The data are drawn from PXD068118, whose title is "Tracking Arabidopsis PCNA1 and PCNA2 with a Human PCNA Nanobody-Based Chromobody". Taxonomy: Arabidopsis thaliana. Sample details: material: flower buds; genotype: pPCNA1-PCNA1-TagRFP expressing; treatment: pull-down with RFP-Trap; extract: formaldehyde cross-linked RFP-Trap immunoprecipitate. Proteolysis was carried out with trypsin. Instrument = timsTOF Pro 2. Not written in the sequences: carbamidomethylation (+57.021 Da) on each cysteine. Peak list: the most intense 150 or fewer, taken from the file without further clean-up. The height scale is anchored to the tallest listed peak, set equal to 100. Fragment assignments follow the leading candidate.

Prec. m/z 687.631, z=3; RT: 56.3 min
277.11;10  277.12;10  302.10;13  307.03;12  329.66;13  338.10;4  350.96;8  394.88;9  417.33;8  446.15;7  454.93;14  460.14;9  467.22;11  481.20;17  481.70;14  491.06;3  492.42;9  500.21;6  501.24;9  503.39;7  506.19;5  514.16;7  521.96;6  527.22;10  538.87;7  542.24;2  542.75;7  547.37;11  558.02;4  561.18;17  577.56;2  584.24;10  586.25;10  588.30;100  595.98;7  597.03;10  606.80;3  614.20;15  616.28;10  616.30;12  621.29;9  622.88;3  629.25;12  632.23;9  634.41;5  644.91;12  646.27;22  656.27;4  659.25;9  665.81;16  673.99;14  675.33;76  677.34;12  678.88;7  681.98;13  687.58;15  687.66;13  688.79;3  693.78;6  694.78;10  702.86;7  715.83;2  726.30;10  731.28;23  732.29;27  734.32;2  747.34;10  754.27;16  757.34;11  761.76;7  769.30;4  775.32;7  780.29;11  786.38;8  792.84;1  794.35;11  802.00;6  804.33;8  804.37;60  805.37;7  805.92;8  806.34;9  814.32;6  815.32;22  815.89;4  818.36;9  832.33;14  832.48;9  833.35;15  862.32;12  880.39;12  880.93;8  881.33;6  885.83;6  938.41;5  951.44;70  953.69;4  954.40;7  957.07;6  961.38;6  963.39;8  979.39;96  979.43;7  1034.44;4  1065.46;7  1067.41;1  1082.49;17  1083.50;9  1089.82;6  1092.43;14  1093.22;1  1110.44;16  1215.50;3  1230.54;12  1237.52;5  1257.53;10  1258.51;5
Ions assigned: 588.30 -> y5; 675.33 -> y6; 804.37 -> y7; 951.44 -> y8; 1082.49 -> y9; 665.81 -> y11(2+); 880.39 -> y16(2+); 302.10 -> b3; 731.28 -> b8; 832.33 -> b9; 979.39 -> b10; 1110.44 -> b11; 1257.53 -> b12; 467.22 -> y8-H2O(2+); 1065.46 -> y9-NH3; 757.34 -> y13-NH3(2+); 614.20 -> b7-H2O; 814.32 -> b9-H2O; 961.38 -> b10-H2O; 1092.43 -> b11-H2O; 804.33 -> a9; 805.37 -> y7 13C
Suggested sequence: ADDGGDTVTFMFESPTQDK
Conf.: 0.90
Elemental formula: C87H129N21O35S
Monoisotopic mass: 2059.8681 Da
Explained intensity: 43%
Bond coverage: 8 of 18
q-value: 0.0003
Taxon: Arabidopsis thaliana